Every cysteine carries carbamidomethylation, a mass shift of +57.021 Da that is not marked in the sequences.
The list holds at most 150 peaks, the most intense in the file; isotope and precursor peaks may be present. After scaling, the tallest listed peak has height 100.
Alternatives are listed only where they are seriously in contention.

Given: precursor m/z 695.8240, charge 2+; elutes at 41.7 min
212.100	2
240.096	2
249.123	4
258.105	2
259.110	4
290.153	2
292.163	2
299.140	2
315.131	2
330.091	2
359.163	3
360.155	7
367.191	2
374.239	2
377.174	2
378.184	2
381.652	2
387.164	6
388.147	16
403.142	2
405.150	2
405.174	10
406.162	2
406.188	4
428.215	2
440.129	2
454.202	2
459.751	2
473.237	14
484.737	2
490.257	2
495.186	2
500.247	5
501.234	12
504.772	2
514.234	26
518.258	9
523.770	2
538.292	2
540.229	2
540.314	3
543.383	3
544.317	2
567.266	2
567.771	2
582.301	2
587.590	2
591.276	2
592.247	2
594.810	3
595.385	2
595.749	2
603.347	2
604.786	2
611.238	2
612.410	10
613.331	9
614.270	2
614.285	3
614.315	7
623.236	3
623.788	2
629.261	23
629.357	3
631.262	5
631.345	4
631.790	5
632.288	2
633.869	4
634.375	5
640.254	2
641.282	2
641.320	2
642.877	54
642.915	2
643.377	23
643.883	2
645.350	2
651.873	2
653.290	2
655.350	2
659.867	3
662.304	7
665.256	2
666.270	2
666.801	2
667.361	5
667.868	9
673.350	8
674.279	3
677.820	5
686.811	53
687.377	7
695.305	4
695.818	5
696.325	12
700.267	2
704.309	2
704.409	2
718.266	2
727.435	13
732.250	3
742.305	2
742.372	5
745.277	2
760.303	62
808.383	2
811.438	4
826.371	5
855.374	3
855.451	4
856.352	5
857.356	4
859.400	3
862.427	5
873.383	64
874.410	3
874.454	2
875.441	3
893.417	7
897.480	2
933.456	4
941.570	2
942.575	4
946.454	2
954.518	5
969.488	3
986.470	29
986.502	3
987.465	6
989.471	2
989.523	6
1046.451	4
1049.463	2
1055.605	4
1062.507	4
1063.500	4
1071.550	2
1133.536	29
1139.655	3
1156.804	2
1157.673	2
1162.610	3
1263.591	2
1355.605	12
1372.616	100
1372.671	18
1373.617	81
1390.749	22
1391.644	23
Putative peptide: QEFLLMDHSDR
How sure: 99%
Modified residues: none | Elemental formula: C59H91N17O20S | Theoretical neutral mass: 1389.6347 Da | Mass error: -0.9 ppm | Explained intensity: 40% | Cleavages seen: 8 of 10 | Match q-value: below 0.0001 | Protein: VWFA domain-containing protein (A0A8C9XHF1) | Position in protein: 84-94
Interpreted peaks: 873.383 -> y7; 760.303 -> y6; 686.811 -> precursor-H2O(2+); 1133.536 -> y9; 986.470 -> y8; 514.234 -> y4; 629.261 -> y5; 388.147 -> b3-NH3; 473.237 -> int(LLMD); 501.234 -> b4-NH3; 405.174 -> b3; 518.258 -> b4; 613.331 -> b5-H2O; 360.155 -> y3-NH3; 614.315 -> b5-NH3; 987.465 -> y8 iso1; 387.164 -> b3-H2O; 695.818 -> precursor(2+); 856.352 -> y7-NH3; 500.247 -> b4-H2O; 631.790 -> y10(2+); 857.356 -> y7-NH3 iso1; 631.345 -> b5; 859.400 -> b7-H2O; 855.374 -> y7-H2O; 359.163 -> y3-H2O; 377.174 -> y3; 484.737 -> y8-H2O(2+); 374.239 -> int(FLL); 632.288 -> y10(2+) iso1; 567.266 -> y9(2+); 240.096 -> b2-H2O; 315.131 -> y5(2+); 603.347 -> a5; 567.771 -> y9(2+) iso1; 258.105 -> b2

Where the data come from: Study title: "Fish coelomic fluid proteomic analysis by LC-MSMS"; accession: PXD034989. The enzyme used for digestion was trypsin. Instrument: timsTOF Pro.